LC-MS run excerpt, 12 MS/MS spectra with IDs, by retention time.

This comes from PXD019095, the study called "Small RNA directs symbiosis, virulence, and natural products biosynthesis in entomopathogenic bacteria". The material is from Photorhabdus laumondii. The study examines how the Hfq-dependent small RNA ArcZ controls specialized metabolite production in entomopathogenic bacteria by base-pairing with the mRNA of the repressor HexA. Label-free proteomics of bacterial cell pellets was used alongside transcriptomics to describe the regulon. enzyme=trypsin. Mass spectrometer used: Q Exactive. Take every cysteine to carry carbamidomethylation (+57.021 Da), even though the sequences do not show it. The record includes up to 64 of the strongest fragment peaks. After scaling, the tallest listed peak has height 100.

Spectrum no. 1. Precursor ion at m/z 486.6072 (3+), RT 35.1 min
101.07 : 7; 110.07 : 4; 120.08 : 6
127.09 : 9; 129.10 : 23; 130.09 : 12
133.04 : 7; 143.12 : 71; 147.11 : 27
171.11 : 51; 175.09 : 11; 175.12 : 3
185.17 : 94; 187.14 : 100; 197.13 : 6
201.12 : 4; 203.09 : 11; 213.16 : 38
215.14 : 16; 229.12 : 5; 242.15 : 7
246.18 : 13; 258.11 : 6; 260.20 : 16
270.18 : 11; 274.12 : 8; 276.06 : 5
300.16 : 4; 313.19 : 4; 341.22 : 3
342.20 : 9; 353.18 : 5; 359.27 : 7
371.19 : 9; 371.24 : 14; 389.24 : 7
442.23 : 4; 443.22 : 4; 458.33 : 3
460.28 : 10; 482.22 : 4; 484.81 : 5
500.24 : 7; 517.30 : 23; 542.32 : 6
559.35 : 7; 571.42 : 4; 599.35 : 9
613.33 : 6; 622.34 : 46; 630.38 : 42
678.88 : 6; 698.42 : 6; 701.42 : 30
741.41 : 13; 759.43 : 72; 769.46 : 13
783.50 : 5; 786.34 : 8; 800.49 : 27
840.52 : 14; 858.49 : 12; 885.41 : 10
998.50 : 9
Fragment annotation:
y1: 147.11
b3: 258.11
b4: 371.19
y1-H2O: 129.10
y1-NH3: 130.09
y6-NH3: 613.33
b4-H2O: 353.18
a2: 101.07
Proposed sequence: AGELISSVAQQIGGK, 90%; alternatively TLCDKGPDIVLVK, 5%
The fragments do not clearly separate these candidates.
Likely co-fragmented peptide: AVVAAVAELK (2+), giving b2 171.11, y2 260.20, b3 270.18, b4 341.22, y3 389.24, y4 460.28, y5 559.35, y6 630.38, y7 701.42, y8 800.49

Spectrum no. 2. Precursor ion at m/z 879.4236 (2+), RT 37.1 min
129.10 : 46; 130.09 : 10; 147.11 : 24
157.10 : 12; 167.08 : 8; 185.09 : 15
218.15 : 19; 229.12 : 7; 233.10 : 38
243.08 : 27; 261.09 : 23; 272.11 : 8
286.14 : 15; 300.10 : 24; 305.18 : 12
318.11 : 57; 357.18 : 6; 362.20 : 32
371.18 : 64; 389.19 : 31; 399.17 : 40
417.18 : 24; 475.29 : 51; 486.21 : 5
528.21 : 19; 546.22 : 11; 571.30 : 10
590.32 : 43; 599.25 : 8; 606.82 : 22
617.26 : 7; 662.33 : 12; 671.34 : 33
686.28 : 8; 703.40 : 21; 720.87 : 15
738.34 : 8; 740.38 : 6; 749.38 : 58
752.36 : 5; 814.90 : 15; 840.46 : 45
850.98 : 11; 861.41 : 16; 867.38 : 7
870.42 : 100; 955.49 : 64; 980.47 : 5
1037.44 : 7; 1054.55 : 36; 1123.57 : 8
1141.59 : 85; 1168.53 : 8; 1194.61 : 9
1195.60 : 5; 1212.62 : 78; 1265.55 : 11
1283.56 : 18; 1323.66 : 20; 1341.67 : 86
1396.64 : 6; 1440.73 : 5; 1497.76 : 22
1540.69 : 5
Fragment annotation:
y1: 147.11
y2: 218.15
y3: 305.18
y4: 362.20
y5: 475.29
y6: 590.32
y7: 703.40
y8: 840.46
y9: 955.49
y10: 1054.55
y11: 1141.59
y11^2: 571.30
y12: 1212.62
y12^2: 606.82
y13: 1341.67
y13^2: 671.34
y14: 1440.73
y14^2: 720.87
y15: 1497.76
y15^2: 749.38
y16^2: 814.90
b2: 261.09
b3: 318.11
b4: 417.18
b5: 546.22
b6: 617.26
b11: 1168.53
b12: 1283.56
b13: 1396.64
b15: 1540.69
y1-H2O: 129.10
y1-NH3: 130.09
y11-H2O: 1123.57
y12-H2O: 1194.61
y12-NH3: 1195.60
y13-H2O: 1323.66
y13-H2O^2: 662.33
y15-H2O^2: 740.38
b2-H2O: 243.08
b3-H2O: 300.10
b4-H2O: 399.17
b6-H2O: 599.25
b7-H2O: 686.28
b10-H2O: 1037.44
b12-H2O: 1265.55
a2: 233.10
a4: 389.19
precursor-H2O^2: 870.42
int GV: 157.10
int VE: 229.12
int GVE: 286.14
int GVEA: 357.18
Proposed sequence: EMGVEASVDHIDLGSAK, 99%

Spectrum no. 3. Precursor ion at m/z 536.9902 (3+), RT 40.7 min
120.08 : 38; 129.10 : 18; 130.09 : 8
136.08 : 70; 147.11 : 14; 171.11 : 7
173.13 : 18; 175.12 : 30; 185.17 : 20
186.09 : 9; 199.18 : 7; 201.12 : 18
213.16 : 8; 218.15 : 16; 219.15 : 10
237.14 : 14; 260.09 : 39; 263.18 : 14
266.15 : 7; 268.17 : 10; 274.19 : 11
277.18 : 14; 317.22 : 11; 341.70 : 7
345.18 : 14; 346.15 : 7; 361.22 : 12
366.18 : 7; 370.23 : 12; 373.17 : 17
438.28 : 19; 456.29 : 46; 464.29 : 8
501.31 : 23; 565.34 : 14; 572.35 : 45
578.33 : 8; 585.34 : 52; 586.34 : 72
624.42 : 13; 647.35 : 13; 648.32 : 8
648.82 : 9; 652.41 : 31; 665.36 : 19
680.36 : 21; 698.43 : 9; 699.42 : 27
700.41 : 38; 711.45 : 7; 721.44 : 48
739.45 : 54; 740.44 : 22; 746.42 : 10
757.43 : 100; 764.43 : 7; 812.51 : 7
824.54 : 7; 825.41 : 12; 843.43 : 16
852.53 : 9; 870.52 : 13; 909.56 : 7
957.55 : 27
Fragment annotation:
y1: 175.12
y2: 274.19
y4: 501.31
y5: 572.35
y6: 700.41
y7: 757.43
y8: 870.52
y9: 957.55
b4: 456.29
b5^2: 277.18
b6: 652.41
b7: 739.45
b7^2: 370.23
b8: 852.53
b9: 909.56
b4-H2O: 438.28
b5-H2O^2: 268.17
b7-H2O: 721.44
b7-H2O^2: 361.22
a6: 624.42
a7: 711.45
a8: 824.54
int LG: 171.11
int SL-CO: 173.13
int GQ: 186.09
int SL: 201.12
Proposed sequence: RLVSPVSLGQANIVR, 99%
Likely co-fragmented peptide: VLVHESVYDTFVAK (3+), giving y1 147.11, b2 213.16, y2 218.15, y3 317.22, y4 464.29, y5 565.34, b5 578.33, b6 665.36, y6 680.36, b7 764.43, y7 843.43

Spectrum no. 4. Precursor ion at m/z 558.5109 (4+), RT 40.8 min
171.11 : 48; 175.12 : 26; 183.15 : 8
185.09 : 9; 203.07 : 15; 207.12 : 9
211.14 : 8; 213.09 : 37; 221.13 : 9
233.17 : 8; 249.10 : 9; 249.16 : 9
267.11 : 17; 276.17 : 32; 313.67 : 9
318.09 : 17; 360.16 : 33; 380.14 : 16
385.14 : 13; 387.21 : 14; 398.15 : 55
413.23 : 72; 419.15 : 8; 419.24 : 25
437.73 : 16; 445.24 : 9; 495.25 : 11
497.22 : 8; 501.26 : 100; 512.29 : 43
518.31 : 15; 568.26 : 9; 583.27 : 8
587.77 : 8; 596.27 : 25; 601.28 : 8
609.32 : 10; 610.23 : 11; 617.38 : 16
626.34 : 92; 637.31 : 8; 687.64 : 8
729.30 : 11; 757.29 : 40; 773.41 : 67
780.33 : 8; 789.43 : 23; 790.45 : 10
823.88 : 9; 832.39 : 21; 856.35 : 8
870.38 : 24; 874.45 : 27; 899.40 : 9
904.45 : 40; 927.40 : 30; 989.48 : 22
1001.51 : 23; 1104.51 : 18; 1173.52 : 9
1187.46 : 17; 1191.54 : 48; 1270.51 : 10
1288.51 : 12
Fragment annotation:
y1: 175.12
y2: 276.17
y3: 413.23
y3^2: 207.12
y4: 512.29
y5: 626.34
y5^2: 313.67
y6: 773.41
y6^2: 387.21
y7: 874.45
y7^2: 437.73
y8: 989.48
y8^2: 495.25
y9: 1104.51
y10: 1191.54
y10^2: 596.27
y14^2: 832.39
y17^3: 687.64
b2: 171.11
b5: 568.26
b7: 780.33
b8: 927.40
y5-NH3: 609.32
y10-H2O: 1173.52
y10-NH3^2: 587.77
y14-NH3^2: 823.88
a8: 899.40
int PD-CO: 185.09
int SD: 203.07
int PD: 213.09
int EH-H2O: 249.10
int EH: 267.11
int SDD: 318.09
int VME: 360.16
int MEH-H2O: 380.14
int MEH: 398.15
int SDDT: 419.15
int VMEH: 497.22
Proposed sequence: AVMEHPDFISDDTFNVHTR, 99%
Likely co-fragmented peptide: IPDGDVVPFR (2+), giving b2 211.14, y3 419.24, y4 518.31, y5 617.38, y7 789.43, y8 904.45, y9 1001.51

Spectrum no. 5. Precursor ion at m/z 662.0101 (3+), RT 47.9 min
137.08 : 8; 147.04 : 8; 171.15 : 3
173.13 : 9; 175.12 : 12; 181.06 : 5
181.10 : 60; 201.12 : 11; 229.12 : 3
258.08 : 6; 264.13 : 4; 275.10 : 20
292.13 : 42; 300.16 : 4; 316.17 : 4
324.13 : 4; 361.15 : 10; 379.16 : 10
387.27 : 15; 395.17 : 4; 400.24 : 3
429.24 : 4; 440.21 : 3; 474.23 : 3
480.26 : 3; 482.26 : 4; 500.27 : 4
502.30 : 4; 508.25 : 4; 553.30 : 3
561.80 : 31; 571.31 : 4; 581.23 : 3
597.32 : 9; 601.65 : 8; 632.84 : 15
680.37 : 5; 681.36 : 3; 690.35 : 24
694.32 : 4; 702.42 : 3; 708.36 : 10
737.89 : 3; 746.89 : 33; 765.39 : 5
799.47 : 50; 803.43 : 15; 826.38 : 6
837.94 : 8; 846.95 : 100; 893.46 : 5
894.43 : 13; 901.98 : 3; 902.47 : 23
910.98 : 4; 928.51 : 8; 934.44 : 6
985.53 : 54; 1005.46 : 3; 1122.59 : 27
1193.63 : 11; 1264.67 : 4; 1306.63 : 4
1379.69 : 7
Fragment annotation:
y1: 175.12
y3: 387.27
y4: 502.30
y7: 799.47
y7^2: 400.24
y8: 928.51
y9: 985.53
y10: 1122.59
y10^2: 561.80
y11: 1193.63
y11^2: 597.32
y12: 1264.67
y12^2: 632.84
y13: 1379.69
y13^2: 690.35
y14^2: 746.89
y15^2: 803.43
y16^2: 846.95
y17^2: 910.98
b2: 292.13
b3: 379.16
y14-H2O^2: 737.89
y16-H2O^2: 837.94
y17-H2O^2: 901.98
y17-NH3^2: 902.47
b2-NH3: 275.10
b3-H2O: 361.15
b4-H2O: 474.23
a2: 264.13
int SI-CO: 173.13
int SI: 201.12
int ID: 229.12
int IDA: 300.16
int HGE: 324.13
int DAAH: 395.17
int SIID: 429.24
Proposed sequence: YQSIIDAAHGEPSLDVIR, 99%

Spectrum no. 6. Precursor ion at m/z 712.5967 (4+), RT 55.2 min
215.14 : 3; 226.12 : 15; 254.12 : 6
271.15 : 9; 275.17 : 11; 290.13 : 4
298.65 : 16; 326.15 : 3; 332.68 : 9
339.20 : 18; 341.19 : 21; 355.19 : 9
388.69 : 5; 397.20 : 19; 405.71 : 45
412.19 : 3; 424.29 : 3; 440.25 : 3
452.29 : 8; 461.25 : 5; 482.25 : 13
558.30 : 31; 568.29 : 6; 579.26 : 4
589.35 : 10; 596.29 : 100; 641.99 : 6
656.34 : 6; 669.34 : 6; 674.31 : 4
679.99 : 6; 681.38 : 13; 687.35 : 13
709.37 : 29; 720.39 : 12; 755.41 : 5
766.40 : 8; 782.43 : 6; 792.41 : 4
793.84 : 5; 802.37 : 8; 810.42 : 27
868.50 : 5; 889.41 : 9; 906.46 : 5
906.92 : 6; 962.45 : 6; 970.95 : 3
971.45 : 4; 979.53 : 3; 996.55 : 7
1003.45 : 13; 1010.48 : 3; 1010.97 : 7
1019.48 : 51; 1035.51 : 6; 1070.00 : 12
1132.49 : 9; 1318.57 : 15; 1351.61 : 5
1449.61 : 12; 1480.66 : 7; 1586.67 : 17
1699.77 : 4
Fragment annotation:
y3: 275.17
y4: 461.25
y5: 558.30
y6: 687.35
y7: 802.37
y8: 889.41
y9: 1003.45
y10: 1132.49
y11: 1318.57
y12: 1449.61
y13: 1586.67
y13^2: 793.84
y14: 1699.77
y15^2: 906.92
y16^2: 970.95
y17^2: 1019.48
y17^3: 679.99
y18^2: 1070.00
b2: 271.15
b4: 482.25
b5: 596.29
b5^2: 298.65
b6: 709.37
b6^2: 355.19
b7: 810.42
b7^2: 405.71
y6-H2O: 669.34
y17-H2O^2: 1010.48
y17-NH3^2: 1010.97
b2-NH3: 254.12
b5-NH3: 579.26
b5-NH3^2: 290.13
b7-H2O: 792.41
b7-NH3^2: 397.20
a5: 568.29
a6: 681.38
a7: 782.43
int IT: 215.14
int PQ: 226.12
int PNN: 326.15
int PQL: 339.20
int PWGA: 412.19
int ITPQ: 440.25
int PQLI: 452.29
int PQLIH: 589.35
int PQLIHM: 720.39
y16^2 13C: 971.45
Proposed sequence: NRPNNITPQLIHMWENSDEPWGAK, 99%
Likely co-fragmented peptide: AGDSVQLVGFGTFK (2+), giving y6 656.34, y7 755.41, y8 868.50, y9 996.55

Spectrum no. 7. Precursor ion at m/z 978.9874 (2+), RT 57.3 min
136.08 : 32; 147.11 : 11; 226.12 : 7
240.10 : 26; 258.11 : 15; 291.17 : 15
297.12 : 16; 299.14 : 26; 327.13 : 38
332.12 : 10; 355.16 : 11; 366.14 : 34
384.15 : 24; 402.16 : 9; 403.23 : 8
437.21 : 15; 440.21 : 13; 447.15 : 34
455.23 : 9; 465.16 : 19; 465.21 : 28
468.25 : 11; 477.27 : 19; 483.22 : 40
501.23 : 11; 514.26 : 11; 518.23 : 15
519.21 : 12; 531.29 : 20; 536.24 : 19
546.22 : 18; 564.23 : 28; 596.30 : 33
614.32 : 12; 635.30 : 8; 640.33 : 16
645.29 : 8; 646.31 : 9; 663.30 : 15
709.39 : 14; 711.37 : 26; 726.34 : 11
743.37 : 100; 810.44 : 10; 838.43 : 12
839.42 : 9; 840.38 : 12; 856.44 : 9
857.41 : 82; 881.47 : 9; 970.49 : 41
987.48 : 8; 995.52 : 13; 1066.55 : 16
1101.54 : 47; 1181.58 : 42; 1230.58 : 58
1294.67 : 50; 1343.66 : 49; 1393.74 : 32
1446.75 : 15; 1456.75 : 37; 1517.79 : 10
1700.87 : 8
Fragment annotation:
y1: 147.11
y3: 403.23
y4: 531.29
y5: 646.31
y6: 743.37
y7: 857.41
y8: 970.49
y9: 1101.54
y10: 1230.58
y11: 1343.66
y12: 1456.75
b2: 258.11
b4: 402.16
b5: 501.23
b6: 614.32
b8: 856.44
b9: 987.48
y4-NH3: 514.26
y6-NH3: 726.34
y7-NH3: 840.38
b2-H2O: 240.10
b3-H2O: 297.12
b4-H2O: 384.15
b5-H2O: 483.22
b6-H2O: 596.30
b7-H2O: 709.39
b8-H2O: 838.43
b8-NH3: 839.42
int NPD: 327.13
int INPD: 440.21
Proposed sequence: EQGSVLLEMINPDQQQK, 99%
Likely co-fragmented peptide: EGYDVVIDANAVAYSVSGK (2+), giving y3 291.17, b4 465.16, y5 477.27, b5 564.23, y6 640.33, b6 663.30, y7 711.37, y8 810.44, y9 881.47, y10 995.52, y11 1066.55, y12 1181.58, y13 1294.67, y14 1393.74

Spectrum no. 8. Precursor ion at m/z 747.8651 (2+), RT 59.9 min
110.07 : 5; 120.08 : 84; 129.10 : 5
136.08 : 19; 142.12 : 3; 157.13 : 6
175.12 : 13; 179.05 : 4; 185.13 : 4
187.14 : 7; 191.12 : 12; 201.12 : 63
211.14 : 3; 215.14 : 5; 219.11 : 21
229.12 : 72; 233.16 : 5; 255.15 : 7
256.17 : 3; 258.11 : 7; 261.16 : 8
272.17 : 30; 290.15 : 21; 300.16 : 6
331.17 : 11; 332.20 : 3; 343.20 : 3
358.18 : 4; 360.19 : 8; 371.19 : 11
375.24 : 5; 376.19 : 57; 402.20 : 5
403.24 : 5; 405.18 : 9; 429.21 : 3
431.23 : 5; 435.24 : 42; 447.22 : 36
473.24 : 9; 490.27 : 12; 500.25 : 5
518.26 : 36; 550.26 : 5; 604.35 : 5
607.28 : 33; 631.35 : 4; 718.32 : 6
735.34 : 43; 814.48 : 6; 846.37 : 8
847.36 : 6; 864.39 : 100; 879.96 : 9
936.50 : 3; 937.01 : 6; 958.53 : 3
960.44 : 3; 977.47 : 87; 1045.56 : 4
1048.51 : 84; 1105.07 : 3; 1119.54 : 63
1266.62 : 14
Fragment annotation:
y1: 175.12
y2: 272.17
y3: 435.24
y4: 550.26
y5: 607.28
y6: 735.34
y7: 864.39
y8: 977.47
y9: 1048.51
y10: 1119.54
y11: 1266.62
b2: 229.12
b3: 376.19
b4: 447.22
b5: 518.26
b6: 631.35
y2-NH3: 255.15
y6-NH3: 718.32
y7-H2O: 846.37
y7-NH3: 847.36
y8-NH3: 960.44
b3-H2O: 358.18
b4-H2O: 429.21
b5-H2O: 500.25
a2: 201.12
a5: 490.27
int AI-CO: 157.13
int AI: 185.13
int FA-CO: 191.12
int FA: 219.11
int LF-CO: 233.16
int AAI: 256.17
int EQ: 258.11
int LF: 261.16
int FAA: 290.15
int LFA: 332.20
int IEQ: 371.19
int LFAA: 403.24
Imm-F: 120.08
Imm-Y: 136.08
Proposed sequence: DLFAAIEQGDYPR, 99%
Likely co-fragmented peptide: GGTFSEDYGVAISGSPLSGLTAR (3+), giving y6 604.35, y8 814.48, y10 958.53, y11 1045.56

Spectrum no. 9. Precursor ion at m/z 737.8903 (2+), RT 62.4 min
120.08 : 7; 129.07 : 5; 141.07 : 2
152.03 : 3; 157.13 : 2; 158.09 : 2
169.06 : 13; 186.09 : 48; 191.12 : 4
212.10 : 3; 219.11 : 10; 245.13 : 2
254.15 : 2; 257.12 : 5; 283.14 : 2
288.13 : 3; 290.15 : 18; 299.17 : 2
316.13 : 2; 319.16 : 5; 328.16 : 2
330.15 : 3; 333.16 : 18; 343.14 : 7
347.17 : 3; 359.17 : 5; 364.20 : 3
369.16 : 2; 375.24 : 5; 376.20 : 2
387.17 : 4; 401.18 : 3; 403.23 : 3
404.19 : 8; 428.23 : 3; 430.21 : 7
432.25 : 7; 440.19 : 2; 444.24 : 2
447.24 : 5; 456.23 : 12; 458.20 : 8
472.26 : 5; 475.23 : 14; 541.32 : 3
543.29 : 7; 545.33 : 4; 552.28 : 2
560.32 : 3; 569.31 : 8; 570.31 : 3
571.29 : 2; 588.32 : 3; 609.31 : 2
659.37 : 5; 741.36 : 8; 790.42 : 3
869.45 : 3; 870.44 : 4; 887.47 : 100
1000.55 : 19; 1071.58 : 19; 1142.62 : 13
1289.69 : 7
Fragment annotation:
y3: 319.16
y4: 432.25
y5: 545.33
y6: 659.37
y7: 790.42
y8: 887.47
y8^2: 444.24
y9: 1000.55
y10: 1071.58
y11: 1142.62
y12: 1289.69
b2: 186.09
b3: 333.16
b4: 404.19
b5: 475.23
b6: 588.32
y8-H2O: 869.45
y8-NH3: 870.44
b2-NH3: 169.06
b3-NH3: 316.13
b4-NH3: 387.17
b5-NH3: 458.20
b6-H2O: 570.31
b6-NH3: 571.29
a2: 158.09
a4: 376.20
a5: 447.24
a6: 560.32
int FA-CO: 191.12
int FA: 219.11
int FAA: 290.15
int PMN: 343.14
int QFA: 347.17
int MNL: 359.17
int FAAI: 403.23
int IPMN: 456.23
int MNLL: 472.26
int PMNLL: 569.31
Imm-F: 120.08
Proposed sequence: GQFAAIPMNLLGDK, 99%

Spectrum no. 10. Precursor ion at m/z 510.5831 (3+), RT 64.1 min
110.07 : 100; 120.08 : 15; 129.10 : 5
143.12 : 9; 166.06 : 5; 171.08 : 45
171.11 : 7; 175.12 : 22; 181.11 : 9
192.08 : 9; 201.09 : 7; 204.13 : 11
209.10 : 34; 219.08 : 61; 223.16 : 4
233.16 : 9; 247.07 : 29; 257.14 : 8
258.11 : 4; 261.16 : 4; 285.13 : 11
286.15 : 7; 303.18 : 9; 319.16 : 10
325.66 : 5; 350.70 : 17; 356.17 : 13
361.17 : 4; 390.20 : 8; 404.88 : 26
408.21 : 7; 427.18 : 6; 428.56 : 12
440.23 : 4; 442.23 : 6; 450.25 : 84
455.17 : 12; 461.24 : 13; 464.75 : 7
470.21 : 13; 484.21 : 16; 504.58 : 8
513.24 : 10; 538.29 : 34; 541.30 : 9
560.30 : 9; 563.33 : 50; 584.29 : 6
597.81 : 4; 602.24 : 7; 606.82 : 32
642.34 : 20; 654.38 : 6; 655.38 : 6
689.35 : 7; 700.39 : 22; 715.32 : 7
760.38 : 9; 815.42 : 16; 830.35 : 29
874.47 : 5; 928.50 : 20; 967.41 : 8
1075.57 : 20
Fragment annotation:
y1: 175.12
y2: 303.18
y3: 450.25
y4: 563.33
y5: 700.39
y5^2: 350.70
y6: 815.42
y6^2: 408.21
y7: 928.50
y7^2: 464.75
y8: 1075.57
y8^2: 538.29
y9^2: 606.82
y9^3: 404.88
y10^2: 642.34
y10^3: 428.56
b2: 247.07
b4: 455.17
b5: 602.24
b6: 715.32
b7: 830.35
b8: 967.41
b8^2: 484.21
y2-NH3: 286.15
y9-H2O^2: 597.81
a2: 219.08
a4: 427.18
precursor-H2O^3: 504.58
int AH-CO: 181.11
int AH: 209.10
int FL-CO: 233.16
int HF-CO: 257.14
int FL: 261.16
int HF: 285.13
int AHF: 356.17
int HFLD: 513.24
Imm-H: 110.07
Imm-F: 120.08
Proposed sequence: DMAHFLDHIFQR, 99%
Likely co-fragmented peptide: VAAEGIILAEVAADGK (3+), giving b2 171.11, y2 204.13, y3 319.16, y4 390.20, y5 461.24, b6 541.30, y6 560.30, b7 654.38, y7 689.35, y8 760.38

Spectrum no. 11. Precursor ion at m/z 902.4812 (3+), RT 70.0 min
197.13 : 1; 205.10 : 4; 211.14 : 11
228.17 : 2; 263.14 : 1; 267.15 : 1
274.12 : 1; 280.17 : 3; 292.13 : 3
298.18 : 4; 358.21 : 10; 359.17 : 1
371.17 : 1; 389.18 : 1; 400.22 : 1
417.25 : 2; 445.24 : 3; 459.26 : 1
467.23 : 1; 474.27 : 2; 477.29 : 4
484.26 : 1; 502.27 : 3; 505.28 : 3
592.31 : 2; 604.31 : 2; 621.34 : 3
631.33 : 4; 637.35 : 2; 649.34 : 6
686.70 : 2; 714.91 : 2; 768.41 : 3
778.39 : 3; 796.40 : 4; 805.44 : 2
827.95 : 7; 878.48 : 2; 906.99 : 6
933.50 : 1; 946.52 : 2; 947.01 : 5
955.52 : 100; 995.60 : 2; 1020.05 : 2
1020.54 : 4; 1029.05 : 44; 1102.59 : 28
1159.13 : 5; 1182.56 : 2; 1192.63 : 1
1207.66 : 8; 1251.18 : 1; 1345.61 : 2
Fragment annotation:
y9: 995.60
y12^2: 714.91
y14^2: 827.95
y15^2: 878.48
y16^2: 906.99
y17^2: 955.52
y18^2: 1029.05
y19^2: 1102.59
y20^2: 1159.13
y21^2: 1207.66
y21^3: 805.44
b2: 205.10
b3: 292.13
b4: 389.18
b5: 502.27
b6: 649.34
b7: 796.40
y17-H2O^2: 946.52
y17-NH3^2: 947.01
y18-H2O^2: 1020.05
y18-NH3^2: 1020.54
b3-H2O: 274.12
b4-H2O: 371.17
b5-H2O: 484.26
b6-H2O: 631.33
b7-H2O: 778.39
a5: 474.27
a6: 621.34
a7: 768.41
int PV: 197.13
int PL: 211.14
int SPL-H2O: 280.17
int SPL: 298.18
int PLF: 358.21
int FSPL: 445.24
int PLFF: 505.28
Proposed sequence: GFSPLFFPGTPENYRPVAVNNLLR, 90%

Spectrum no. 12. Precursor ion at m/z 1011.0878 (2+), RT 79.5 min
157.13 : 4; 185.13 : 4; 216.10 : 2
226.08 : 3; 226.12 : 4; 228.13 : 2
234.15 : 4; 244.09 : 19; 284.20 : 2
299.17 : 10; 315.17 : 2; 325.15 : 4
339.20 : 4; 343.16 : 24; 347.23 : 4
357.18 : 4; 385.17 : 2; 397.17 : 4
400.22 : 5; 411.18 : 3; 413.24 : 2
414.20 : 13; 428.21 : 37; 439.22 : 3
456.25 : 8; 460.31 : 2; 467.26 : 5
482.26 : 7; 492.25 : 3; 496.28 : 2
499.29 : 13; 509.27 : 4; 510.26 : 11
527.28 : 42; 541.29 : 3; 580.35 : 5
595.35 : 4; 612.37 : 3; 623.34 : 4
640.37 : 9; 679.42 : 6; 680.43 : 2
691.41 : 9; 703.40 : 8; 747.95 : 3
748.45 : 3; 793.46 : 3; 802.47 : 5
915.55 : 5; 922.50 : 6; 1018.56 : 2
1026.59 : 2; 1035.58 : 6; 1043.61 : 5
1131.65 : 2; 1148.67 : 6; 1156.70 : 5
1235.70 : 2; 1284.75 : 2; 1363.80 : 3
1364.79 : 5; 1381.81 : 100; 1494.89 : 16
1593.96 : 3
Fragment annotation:
y2: 234.15
y3: 347.23
y4: 460.31
y6: 703.40
y7: 802.47
y8: 915.55
y9: 1043.61
y10: 1156.70
y11: 1284.75
y12: 1381.81
y12^2: 691.41
y13: 1494.89
y13^2: 747.95
y14: 1593.96
b2: 185.13
b3: 299.17
b4: 428.21
b5: 527.28
b6: 640.37
y9-NH3: 1026.59
y12-H2O: 1363.80
y12-NH3: 1364.79
b5-H2O: 509.27
b5-NH3: 510.26
b6-NH3: 623.34
a2: 157.13
a4: 400.22
a5: 499.29
a6: 612.37
int NE-CO: 216.10
int NE-H2O: 226.08
int PQ: 226.12
int IN: 228.13
int NE: 244.09
int NEV-H2O: 325.15
int IPQ: 339.20
int NEV: 343.16
int INE: 357.18
int INEV: 456.25
int PQLQ: 467.26
int PQLQL: 580.35
int PQLQLV: 679.42
int PQLQLV 13C: 680.43
y13^2 13C: 748.45
Proposed sequence: AINEVIPQLQLVNEILSK, 99%